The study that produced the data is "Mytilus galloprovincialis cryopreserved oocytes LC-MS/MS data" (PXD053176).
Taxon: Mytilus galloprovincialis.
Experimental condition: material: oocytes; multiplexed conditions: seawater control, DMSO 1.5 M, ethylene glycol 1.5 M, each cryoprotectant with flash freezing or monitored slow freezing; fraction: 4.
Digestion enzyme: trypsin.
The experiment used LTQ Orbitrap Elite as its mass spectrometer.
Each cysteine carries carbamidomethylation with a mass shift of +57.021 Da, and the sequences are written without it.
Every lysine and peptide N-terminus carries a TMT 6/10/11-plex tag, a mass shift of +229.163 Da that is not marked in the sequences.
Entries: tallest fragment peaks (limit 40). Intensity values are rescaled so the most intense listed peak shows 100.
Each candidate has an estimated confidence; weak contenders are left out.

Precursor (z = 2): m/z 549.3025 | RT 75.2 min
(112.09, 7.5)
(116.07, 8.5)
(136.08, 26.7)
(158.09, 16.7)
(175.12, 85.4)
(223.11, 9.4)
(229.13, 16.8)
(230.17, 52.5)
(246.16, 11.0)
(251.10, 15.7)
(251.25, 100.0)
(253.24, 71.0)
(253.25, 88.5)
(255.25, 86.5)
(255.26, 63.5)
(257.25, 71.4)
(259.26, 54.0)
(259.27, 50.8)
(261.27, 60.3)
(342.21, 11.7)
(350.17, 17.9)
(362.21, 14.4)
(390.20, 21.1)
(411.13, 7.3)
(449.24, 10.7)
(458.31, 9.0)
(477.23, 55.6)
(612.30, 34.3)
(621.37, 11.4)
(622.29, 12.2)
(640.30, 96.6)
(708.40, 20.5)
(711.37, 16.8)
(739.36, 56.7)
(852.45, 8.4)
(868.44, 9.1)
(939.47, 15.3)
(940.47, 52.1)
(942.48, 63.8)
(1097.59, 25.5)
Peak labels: 640.30 = b3 | 175.12 = y1 | 739.36 = b4 | 477.23 = b2 | 230.17 = intact tag | 612.30 = a3 | 136.08 = imm(Y) | 1097.59 = precursor | 390.20 = b1 | 708.40 = y6 | 350.17 = internal SYV | 229.13 = y2-NH3 | 711.37 = a4 | 158.09 = y1-NH3 | 362.21 = a1 | 622.29 = b3-H2O | 342.21 = y3-NH3 | 621.37 = y5 | 246.16 = y2 | 449.24 = a2 | 458.31 = y4 | 852.45 = b5 | 112.09 = imm(R-NH3)
Proposed sequence: CSYVLAR
Chance of being right: 0.99
Modified residues: only the fixed ones | Chemical formula: C45[13C]4H81N12[15N]O13S | Monoisotopic mass: 1096.5902 Da | Precursor error: +0.2 ppm | Intensity explained: 44% | Bond coverage: 6 of 6 | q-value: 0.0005 | Neutral mass: 1096.590 Da | Order taken from the database: none